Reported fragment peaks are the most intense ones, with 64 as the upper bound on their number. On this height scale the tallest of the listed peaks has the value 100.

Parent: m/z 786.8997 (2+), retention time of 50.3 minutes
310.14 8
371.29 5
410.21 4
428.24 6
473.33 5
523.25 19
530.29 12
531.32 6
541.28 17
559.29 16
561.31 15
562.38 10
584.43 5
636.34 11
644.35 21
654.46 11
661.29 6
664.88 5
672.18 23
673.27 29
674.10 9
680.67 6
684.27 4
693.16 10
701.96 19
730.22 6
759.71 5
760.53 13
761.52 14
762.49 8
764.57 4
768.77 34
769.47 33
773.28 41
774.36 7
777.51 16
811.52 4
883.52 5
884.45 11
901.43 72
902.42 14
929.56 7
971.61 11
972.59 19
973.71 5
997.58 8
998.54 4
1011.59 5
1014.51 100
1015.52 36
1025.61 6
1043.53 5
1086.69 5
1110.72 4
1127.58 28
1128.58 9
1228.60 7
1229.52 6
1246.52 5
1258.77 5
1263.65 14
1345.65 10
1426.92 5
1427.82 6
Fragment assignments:
310.14: y2
473.33: y3
530.29: y4
644.35: y5
773.28: y6
901.43: y7
1014.51: y8
1127.58: y9
1228.60: y10
701.96: y12^2
559.29: b6
929.56: b9
1043.53: b10
1263.65: b12
883.52: y7-H2O
884.45: y7-NH3
428.24: b5-H2O
541.28: b6-H2O
654.46: b7-H2O
1025.61: b10-H2O
1246.52: b12-NH3
774.36: y6+i
902.42: y7+i
1015.52: y8+i
1128.58: y9+i
1229.52: y10+i
Possible identities:
1) GISSTIIQENGYYK (confidence 99%)
Formula: C70H109N17O24
Intensity explained: 55%
Bond coverage: 10 of 13
Observed mass: 1571.785 Da
Order taken from the database: G1-I2, Y13-K14

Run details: Species of origin: Clostridioides difficile 050-P50-2011. Recorded for this sample: material: cells (cytoplasmic proteome); genotype: wild type; treatment: low iron; dose: 0.2 µM iron; time: exponential growth phase; medium: Clostridium difficile minimal medium (CDMM). Cleavage enzyme: trypsin. Tandem mass spectra were obtained on LTQ Orbitrap Elite by means of CID fragmentation. Fragments were measured at unit resolution, so match them within 0.5 m/z.